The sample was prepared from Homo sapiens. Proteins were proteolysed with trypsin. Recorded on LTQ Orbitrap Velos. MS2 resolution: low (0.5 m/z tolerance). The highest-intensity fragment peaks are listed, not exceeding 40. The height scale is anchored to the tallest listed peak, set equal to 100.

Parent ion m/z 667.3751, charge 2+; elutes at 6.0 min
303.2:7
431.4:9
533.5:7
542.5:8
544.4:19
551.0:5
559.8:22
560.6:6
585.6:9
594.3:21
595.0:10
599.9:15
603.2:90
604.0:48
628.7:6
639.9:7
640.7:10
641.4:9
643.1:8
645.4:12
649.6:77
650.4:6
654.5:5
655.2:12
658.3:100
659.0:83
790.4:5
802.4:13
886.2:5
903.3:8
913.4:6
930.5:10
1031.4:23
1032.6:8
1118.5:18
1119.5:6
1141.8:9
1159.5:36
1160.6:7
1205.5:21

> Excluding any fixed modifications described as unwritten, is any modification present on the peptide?
The answer is no.

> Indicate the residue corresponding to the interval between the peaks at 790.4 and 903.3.
The spacing comes out at 112.9. That corresponds to leucine or isoleucine (L/I), residue mass 113.1.

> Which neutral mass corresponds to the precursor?
By the relation M = (m/z − 1.00728) × 2, M is 1332.736 Da.

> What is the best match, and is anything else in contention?
* KSSTQEEIKKR (fairly high, 90%)

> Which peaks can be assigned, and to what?
y3 431.4 | y4 544.4 | y9++ 559.8 | y10-H2O++ 594.3 | y10++ 603.2 | b6-H2O 643.1 | y5-H2O 655.2 | precursor-H2O++ 658.3 | b7 790.4 | y6 802.4 | b8-NH3 886.2 | b8 903.3 | y7-NH3 913.4 | y7 930.5 | b9 or y8 1031.4 | y9 1118.5 | y9 13C 1119.5 | b10 1159.5 | b10 13C 1160.6 | y10 1205.5

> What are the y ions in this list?
y3, y4, y6, y7, y9 and y10.

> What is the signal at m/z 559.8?
At m/z 559.8: y9++, corresponding to the last 9 residues (STQEEIKKR), charge 2+.